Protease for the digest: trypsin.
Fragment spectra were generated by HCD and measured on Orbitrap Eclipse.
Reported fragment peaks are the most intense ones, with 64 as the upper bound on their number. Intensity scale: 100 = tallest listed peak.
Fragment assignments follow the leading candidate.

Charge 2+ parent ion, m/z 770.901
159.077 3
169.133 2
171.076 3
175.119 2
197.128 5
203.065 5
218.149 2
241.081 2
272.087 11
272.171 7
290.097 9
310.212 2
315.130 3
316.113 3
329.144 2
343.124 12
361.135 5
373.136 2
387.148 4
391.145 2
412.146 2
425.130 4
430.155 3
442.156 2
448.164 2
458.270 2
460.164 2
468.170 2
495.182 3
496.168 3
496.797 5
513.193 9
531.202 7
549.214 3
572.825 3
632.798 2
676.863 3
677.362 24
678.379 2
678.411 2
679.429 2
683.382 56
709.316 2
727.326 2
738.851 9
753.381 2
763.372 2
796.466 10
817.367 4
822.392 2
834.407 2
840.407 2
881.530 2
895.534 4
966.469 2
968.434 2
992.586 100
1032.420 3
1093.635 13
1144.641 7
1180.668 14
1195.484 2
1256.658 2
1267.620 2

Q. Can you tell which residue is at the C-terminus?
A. Arginine, R.

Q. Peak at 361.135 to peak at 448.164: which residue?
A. The gap comes to 87.029. The residue that fits is serine (S), residue mass 87.032.

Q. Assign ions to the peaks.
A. 159.077 -> internal SA; 169.133 -> internal PV-CO; 175.119 -> y1; 197.128 -> internal PV; 203.065 -> b2; 272.087 -> b3-H2O; 272.171 -> y2; 290.097 -> b3; 310.212 -> internal PVI; 343.124 -> b4-H2O; 361.135 -> b4; 430.155 -> b5-H2O; 448.164 -> b5; 458.270 -> y4; 496.797 -> y9++; 531.202 -> b6-H2O; 549.214 -> b6; 683.382 -> y6; 727.326 -> b8-H2O; 796.466 -> y7; 840.407 -> b9-H2O; 895.534 -> y8; 992.586 -> y9; 1093.635 -> y10; 1180.668 -> y11

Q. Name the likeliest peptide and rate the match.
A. SDSASTPVIPQSVPR - 0.99

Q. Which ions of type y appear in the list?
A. y1, y2, y4, y6, y7, y8, y9, y10 and y11.

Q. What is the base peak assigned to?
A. m/z 992.586 is identified as y9, representing the last 9 residues (PVIPQSVPR), charge 1+.

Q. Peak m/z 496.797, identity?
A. Assignment for m/z 496.797: y9++, i.e. the last 9 residues (PVIPQSVPR), charge 2+.